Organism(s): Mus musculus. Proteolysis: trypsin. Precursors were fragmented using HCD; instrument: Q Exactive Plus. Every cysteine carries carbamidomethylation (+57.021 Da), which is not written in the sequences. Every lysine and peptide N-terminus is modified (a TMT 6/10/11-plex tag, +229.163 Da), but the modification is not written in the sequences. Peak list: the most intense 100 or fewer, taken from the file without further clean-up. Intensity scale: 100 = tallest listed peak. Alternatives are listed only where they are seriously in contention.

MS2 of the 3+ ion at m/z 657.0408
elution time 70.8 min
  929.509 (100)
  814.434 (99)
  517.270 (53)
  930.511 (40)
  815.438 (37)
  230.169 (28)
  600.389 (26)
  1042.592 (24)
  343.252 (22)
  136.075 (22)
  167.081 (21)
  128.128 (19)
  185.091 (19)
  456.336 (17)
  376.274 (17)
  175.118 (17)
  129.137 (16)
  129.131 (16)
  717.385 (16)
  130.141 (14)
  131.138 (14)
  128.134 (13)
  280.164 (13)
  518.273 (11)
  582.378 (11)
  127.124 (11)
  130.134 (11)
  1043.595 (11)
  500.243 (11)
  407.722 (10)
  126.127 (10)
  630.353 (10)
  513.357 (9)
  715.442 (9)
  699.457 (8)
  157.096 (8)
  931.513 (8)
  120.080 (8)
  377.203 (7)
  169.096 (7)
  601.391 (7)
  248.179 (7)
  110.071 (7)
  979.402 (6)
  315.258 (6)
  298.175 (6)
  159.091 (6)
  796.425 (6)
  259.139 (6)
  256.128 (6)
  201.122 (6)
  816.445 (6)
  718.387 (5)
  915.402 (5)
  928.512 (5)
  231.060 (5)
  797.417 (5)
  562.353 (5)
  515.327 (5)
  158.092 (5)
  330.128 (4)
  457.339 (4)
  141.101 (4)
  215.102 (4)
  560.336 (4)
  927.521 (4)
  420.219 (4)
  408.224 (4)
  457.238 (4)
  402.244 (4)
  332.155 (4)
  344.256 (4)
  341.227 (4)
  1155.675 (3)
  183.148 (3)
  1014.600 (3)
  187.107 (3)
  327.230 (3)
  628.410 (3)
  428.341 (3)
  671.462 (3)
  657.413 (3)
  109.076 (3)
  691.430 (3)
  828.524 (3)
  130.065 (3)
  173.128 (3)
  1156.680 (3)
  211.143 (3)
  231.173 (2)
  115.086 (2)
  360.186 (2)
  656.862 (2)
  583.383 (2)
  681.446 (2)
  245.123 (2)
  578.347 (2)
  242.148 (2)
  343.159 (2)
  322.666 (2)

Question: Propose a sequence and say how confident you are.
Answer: LIGSVDDLLPSLPASSR, probability 99%

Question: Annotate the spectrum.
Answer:
126.127,tag reporter
127.124,tag reporter
128.128,tag reporter
128.134,tag reporter
129.131,tag reporter
129.137,tag reporter
130.134,tag reporter
130.141,tag reporter
131.138,tag reporter
141.101,internal PA-CO
157.096,internal PS-CO
158.092,y1-NH3
167.081,internal PS-H2O
169.096,internal PA
173.128,internal SL-CO
175.118,y1
183.148,internal LP-CO
185.091,internal PS
187.107,internal SV
201.122,internal SL
211.143,internal LP
215.102,internal VD
230.169,tag ion
231.060,internal DD
231.173,tag ion iso1
245.123,y2-NH3
256.128,internal PAS
259.139,y5 2+
280.164,internal LPS-H2O
298.175,internal LPS
315.258,a1
330.128,internal VDD
332.155,y3-NH3
343.159,internal PASS
343.252,b1
344.256,b1 iso1
407.722,y8 2+
408.224,y8 2+ iso1
420.219,y4
428.341,a2
456.336,b2
457.339,b2 iso1
500.243,y5-NH3
513.357,b3
517.270,y5
518.273,y5 iso1
582.378,b4-H2O
583.383,b4-H2O iso1
600.389,b4
601.391,b4 iso1
630.353,y6
671.462,a5
681.446,b5-H2O
699.457,b5
717.385,y7
718.387,y7 iso1
796.425,y8-H2O
797.417,y8-NH3
814.434,y8
815.438,y8 iso1
816.445,y8 iso2
927.521,y9
929.509,b7
930.511,b7 iso1
931.513,b7 iso2
1014.600,a8
1042.592,b8
1043.595,b8 iso1
1155.675,b9
1156.680,b9 iso1

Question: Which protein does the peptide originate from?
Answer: Protein-tyrosine kinase 2-beta (Ptk2b, Q9QVP9), residues 920 to 936.

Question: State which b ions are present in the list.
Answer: b1, b2, b3, b4, b5, b7, b8 and b9.

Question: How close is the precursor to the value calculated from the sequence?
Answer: Since the calculated m/z is 657.0438, the error works out to -4.5 ppm.

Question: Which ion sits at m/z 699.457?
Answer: At m/z 699.457 the ion is b5, which denotes the first 5 residues (LIGSV), charge 1+.